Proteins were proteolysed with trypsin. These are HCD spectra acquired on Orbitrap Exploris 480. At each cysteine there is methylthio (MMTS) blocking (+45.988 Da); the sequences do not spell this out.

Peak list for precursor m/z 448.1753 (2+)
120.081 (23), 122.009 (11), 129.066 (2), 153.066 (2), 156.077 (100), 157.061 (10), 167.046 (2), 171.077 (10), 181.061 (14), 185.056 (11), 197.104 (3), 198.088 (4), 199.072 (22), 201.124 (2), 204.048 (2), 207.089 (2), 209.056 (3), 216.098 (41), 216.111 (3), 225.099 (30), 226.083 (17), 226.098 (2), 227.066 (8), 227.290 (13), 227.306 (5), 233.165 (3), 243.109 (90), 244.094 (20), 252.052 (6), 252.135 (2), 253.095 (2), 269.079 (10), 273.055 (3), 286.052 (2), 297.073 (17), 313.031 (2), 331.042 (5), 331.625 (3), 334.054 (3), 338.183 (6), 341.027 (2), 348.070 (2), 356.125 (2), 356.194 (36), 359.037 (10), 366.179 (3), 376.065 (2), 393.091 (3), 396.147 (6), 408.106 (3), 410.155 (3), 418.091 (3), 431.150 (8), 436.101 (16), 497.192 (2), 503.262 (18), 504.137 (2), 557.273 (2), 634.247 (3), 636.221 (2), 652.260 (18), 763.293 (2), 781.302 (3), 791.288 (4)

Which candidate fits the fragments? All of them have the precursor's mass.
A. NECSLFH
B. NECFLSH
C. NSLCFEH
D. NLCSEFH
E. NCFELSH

B; NECFLSH. Matches among the b and y ions: 7 for A, 9 for B, 2 for C, 2 for D and 4 for E.

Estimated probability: 99%
Ions assigned: immonium F at 120.081 | y1 at 156.077 | int LS at 201.124 | a2 at 216.098 | y2-H2O at 225.099 | b2-H2O at 226.083 | b2-NH3 at 227.066 | y2 at 243.109 | b2 at 244.094 | y4²⁺ at 252.135 | int CF-CO at 269.079 | int CF at 297.073 | y3-H2O at 338.183 | y3 at 356.194 | b3-NH3 at 376.065 | b3 at 393.091 | int CFL at 410.155 | int CFLS at 497.192 | y4 at 503.262 | y5-H2O at 634.247 | b5-NH3 at 636.221 | y5 at 652.260 | y6-H2O at 763.293 | y6 at 781.302